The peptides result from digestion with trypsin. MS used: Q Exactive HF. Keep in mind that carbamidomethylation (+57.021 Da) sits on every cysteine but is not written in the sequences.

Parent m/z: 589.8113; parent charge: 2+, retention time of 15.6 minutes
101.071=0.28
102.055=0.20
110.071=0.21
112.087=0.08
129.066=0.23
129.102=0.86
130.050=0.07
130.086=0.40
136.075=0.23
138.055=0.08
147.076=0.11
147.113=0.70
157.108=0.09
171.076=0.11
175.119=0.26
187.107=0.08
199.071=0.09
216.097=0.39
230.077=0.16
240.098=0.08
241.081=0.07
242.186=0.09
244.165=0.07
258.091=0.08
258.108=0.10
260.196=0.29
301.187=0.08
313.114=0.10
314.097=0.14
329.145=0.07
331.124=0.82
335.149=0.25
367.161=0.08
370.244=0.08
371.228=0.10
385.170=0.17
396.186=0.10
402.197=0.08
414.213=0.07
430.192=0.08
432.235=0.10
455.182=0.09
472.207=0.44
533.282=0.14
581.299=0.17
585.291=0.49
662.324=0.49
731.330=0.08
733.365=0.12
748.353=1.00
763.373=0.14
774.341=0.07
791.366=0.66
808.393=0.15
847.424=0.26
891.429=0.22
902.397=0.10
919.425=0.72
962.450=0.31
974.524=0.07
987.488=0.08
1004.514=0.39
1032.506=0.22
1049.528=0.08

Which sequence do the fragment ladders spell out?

Converting the precursor at m/z 589.8113 (2+) to neutral mass gives 1177.608 Da.

The b series is read from the N-terminus and starts from a proton (1.007):
b? 432.235: +431.228 = unidentified residues
b? 533.282: +101.047 = T
b? 662.324: +129.042 = E
b? 791.366: +129.042 = E
b? 919.425: +128.059 = Q
b? 1032.506: +113.081 = L/I
Going from the last b ion to the whole peptide (MH+ minus water): 128.10 = K

Combined: {431.228}TEEQLK. These steps give only the mass of each gap. L = Leu or Ile.

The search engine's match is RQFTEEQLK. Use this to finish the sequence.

431.228 = RQF (calculated 431.228)
Total: 1177.609 Da calculated, 1177.608 Da from the precursor.

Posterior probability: 99%
Identified fragments:
147.113	y1
260.196	y2
432.235	b3
533.282	b4
662.324	b5
791.366	b6
396.186	b6++
919.425	b7
1032.506	b8
129.102	y1-H2O
130.086	y1-NH3
242.186	y2-H2O
370.244	y3-H2O
371.228	y3-NH3
774.341	b6-NH3
902.397	b7-NH3
763.373	a6
891.429	a7
1004.514	a8
581.299	p-NH3++
101.071	imm(Q)
102.055	imm(E)
112.087	imm(R-NH3)